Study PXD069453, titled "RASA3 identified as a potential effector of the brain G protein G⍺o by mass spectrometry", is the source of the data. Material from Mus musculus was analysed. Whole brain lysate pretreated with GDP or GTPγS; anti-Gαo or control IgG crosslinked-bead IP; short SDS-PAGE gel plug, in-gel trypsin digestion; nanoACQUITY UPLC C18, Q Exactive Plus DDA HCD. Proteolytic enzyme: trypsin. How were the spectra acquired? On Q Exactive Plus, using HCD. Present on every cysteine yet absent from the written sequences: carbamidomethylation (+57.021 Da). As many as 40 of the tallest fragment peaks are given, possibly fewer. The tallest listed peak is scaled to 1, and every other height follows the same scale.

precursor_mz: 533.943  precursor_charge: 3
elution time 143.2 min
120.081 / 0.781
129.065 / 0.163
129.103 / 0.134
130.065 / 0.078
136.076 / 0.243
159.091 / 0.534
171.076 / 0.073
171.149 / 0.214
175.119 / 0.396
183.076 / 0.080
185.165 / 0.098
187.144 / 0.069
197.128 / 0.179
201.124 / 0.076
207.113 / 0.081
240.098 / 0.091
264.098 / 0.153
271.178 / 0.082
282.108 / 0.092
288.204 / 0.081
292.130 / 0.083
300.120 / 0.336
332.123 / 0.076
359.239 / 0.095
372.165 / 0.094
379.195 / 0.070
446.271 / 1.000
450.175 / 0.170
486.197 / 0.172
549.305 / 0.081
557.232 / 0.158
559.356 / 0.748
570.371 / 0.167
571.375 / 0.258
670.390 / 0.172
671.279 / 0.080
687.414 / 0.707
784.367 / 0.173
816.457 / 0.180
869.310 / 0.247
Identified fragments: 175.119: y1 +R, 288.204: y2 +I, 359.239: y3 +A, 446.271: y4 +S, 559.356: y5 +L, 687.414: y6 +Q, 816.457: y7 +E, 300.120: b2 +(ac)-EQ, 486.197: b3 +W, 557.232: b4 +A, 671.279: b5 +N, 784.367: b6 +L, 271.178: y2-NH3, 670.390: y6-NH3, 549.305: y10-NH3 2+, 282.108: b2-H2O, 201.124: internal LS, 372.165: internal WAN, 159.091: immonium W
Peptide call: (ac)-EQWANLEQLSAIR
How sure: fairly confident, 90%
Lower-ranked matches: nothing close
Theoretical neutral mass: 1598.8053 Da | Matched intensity: 60% | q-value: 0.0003 | Taxon: Mus musculus | Precursor neutral mass: 1598.807 Da | Order taken from the database: E1-Q2